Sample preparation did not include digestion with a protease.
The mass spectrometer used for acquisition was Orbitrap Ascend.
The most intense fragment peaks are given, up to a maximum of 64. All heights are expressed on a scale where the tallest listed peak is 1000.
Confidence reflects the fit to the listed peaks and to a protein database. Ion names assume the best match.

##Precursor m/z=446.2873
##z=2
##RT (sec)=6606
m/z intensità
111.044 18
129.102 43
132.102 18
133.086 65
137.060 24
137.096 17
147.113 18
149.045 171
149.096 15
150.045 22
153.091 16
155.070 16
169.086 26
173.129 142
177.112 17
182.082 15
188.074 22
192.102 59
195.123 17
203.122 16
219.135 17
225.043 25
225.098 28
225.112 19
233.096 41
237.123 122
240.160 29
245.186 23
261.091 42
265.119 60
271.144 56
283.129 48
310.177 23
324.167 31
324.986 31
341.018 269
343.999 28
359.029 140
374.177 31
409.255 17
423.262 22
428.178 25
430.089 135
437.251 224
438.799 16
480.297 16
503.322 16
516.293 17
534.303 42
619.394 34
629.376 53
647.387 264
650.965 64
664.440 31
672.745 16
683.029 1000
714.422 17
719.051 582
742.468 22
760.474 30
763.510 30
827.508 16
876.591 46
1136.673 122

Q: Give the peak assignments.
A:
mz,ion
132.102,y1
225.098,b2
245.186,y2
324.167,b3
409.255,a4
437.251,b4
516.293,b5-H2O
534.303,b5
619.394,a6
629.376,b6-H2O
647.387,b6
742.468,b7-H2O
760.474,b7

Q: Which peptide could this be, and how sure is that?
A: HSVLPLLL
Chance of being right: 99%
Another precursor seems to contribute: TVMELVKIIYK, charge 3, m/z 446.27; its peaks: y1 147.113, y2 310.177, y3 423.262, y5 664.440, y6 763.510, y7 876.591, y9 1136.673